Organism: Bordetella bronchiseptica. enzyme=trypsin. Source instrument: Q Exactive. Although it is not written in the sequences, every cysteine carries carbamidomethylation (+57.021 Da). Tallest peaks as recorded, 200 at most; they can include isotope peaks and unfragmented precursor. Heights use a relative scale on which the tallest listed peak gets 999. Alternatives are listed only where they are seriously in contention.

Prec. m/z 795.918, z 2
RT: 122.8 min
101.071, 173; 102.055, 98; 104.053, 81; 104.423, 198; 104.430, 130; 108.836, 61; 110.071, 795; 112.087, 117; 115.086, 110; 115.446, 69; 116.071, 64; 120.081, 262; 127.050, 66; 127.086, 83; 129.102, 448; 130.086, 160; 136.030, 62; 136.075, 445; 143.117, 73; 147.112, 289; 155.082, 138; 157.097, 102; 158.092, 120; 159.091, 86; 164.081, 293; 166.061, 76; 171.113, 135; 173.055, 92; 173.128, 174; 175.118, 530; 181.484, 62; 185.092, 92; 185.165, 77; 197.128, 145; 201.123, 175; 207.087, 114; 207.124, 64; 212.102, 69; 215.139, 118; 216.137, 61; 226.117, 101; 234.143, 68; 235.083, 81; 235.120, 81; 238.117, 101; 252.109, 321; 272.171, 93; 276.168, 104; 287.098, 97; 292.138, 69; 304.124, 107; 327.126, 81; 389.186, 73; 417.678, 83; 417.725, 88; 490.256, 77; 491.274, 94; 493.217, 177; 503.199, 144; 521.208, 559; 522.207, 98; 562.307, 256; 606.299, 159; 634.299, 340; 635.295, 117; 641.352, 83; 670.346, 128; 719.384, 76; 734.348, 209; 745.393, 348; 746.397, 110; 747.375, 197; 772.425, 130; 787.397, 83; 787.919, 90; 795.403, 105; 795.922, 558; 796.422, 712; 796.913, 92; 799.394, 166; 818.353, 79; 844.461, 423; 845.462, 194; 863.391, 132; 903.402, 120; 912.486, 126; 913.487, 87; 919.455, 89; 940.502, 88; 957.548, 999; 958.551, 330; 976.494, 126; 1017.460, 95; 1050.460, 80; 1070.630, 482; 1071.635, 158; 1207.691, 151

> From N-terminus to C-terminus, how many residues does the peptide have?
16 residues.

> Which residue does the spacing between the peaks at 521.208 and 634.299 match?
Measured gap 113.091 versus residue mass 113.084: a match to leucine or isoleucine (L/I).

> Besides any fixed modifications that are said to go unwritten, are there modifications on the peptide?
No modifications to list.

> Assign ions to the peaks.
y9 = 957.55 | imm H = 110.07 | precursor++ iso1 = 796.42 | b6 = 521.21 | precursor++ = 795.92 | y1 = 175.12 | y10 = 1070.63 | y8 = 844.46 | y7 = 745.39 | b7 = 634.30 | y9 iso1 = 958.55 | b8 = 747.38 | y8 iso1 = 845.46 | a6 = 493.22 | a7 = 606.30 | y10 iso1 = 1071.64 | y11 = 1207.69 | b6-H2O = 503.20 | y1-NH3 = 158.09 | imm R-NH3 = 112.09 | y7 iso1 = 746.40 | y2 = 276.17 | b6 iso1 = 522.21 | b4 = 287.10 | b2 = 173.06 | a8 = 719.38 | internal-GGP = 212.10 | internal-GPH = 292.14

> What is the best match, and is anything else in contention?
1. DGGGPHILVNNAGITR - 0.99

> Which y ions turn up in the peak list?
y1, y2, y7, y8, y9, y10 and y11.

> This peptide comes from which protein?
3-oxoacyl-[acyl-carrier-protein] reductase (fabG, A0A0H3LSH0), residues 82 to 97.

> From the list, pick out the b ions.
b2, b4, b6, b7 and b8.

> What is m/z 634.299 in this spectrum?
That peak, m/z 634.299, is b7: the first 7 residues (DGGGPHI), charge 1+.